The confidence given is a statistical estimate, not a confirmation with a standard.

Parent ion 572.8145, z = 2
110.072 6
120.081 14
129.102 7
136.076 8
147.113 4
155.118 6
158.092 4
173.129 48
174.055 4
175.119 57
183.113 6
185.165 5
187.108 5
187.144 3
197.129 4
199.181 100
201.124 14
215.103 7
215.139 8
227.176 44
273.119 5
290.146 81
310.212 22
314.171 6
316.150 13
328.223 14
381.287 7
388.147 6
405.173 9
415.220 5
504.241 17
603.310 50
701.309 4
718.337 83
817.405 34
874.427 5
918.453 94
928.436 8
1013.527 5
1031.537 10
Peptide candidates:
- LLTVDVVDDR (99%)
Molecular formula: C49H85N13O18
Precursor mass error: +0.8 ppm
Backbone bonds with an ion: 9 of 9
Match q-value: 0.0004
Residues whose order the peaks leave open: none
Matched peaks: 175.119 -> y1, 290.146 -> y2, 405.173 -> y3, 504.241 -> y4, 603.310 -> y5, 718.337 -> y6, 817.405 -> y7, 918.453 -> y8, 1031.537 -> y9, 227.176 -> b2, 328.223 -> b3, 158.092 -> y1-NH3, 273.119 -> y2-NH3, 388.147 -> y3-NH3, 701.309 -> y6-NH3, 1013.527 -> y9-H2O, 310.212 -> b3-H2O, 199.181 -> a2, 173.129 -> internal TV-CO, 183.113 -> internal TV-H2O, 187.108 -> internal VD-CO, 187.144 -> internal LT-CO, 197.129 -> internal LT-H2O, 201.124 -> internal TV, 215.103 -> internal VD, 215.139 -> internal LT, 314.171 -> internal VDV, 316.150 -> internal TVD, 415.220 -> internal TVDV

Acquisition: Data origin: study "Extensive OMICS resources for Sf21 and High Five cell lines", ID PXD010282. The study covers Spodoptera frugiperda and Trichoplusia ni. Peptides were produced with trypsin as the protease. Note that fragments of known charge are reported as if singly charged.